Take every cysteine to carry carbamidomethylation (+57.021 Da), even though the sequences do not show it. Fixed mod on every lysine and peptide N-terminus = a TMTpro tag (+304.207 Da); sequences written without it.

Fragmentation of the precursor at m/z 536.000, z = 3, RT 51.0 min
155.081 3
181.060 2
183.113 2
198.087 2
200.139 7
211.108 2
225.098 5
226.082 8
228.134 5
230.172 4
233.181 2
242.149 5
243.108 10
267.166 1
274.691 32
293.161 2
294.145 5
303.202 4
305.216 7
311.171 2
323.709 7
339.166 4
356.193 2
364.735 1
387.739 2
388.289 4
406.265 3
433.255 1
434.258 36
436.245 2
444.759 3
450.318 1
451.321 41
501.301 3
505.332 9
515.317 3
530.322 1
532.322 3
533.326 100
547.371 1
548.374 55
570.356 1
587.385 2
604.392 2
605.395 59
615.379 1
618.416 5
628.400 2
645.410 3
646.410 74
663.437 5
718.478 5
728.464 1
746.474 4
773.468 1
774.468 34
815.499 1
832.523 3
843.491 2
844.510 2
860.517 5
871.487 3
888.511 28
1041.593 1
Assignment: EVLQNLGPK
Match probability: 99%
PTMs: only the fixed ones; Cleavages seen: 8 of 8; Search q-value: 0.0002; Source protein: Isoform LCRMP-4 of Dihydropyrimidinase-related protein 3 (DPYSL3, Q14195-2); Location: 117-125; Precursor neutral mass: 1604.978 Da; Order taken from the database: none
Peak identities: int GP (155.081), int NL-CO (200.139), int NL (228.134), int LQ (242.149), int QN (243.108), y2++ (274.691), y3++ (303.202), cleaved tag (305.216), int LQN (356.193), a1 (406.265), b1 (434.258), y1 (451.321), a2 (505.332), b2-H2O (515.317), parent-NH3+++ (530.322), b2 (533.326), y2 (548.374), y3-H2O (587.385), y3 (605.395), a3 (618.416), b3-H2O (628.400), b3 (646.410), y4 (718.478), a4 (746.474), b4 (774.468), y5-NH3 (815.499), y5 (832.523), a5 (860.517), b5-NH3 (871.487), b5 (888.511), b7-NH3 (1041.593)

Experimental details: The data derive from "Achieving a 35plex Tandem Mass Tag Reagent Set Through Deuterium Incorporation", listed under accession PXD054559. The sample was taken from Homo sapiens. Recorded for this sample: material: cells. Enzyme: trypsin. Tandem mass spectra were obtained by HCD.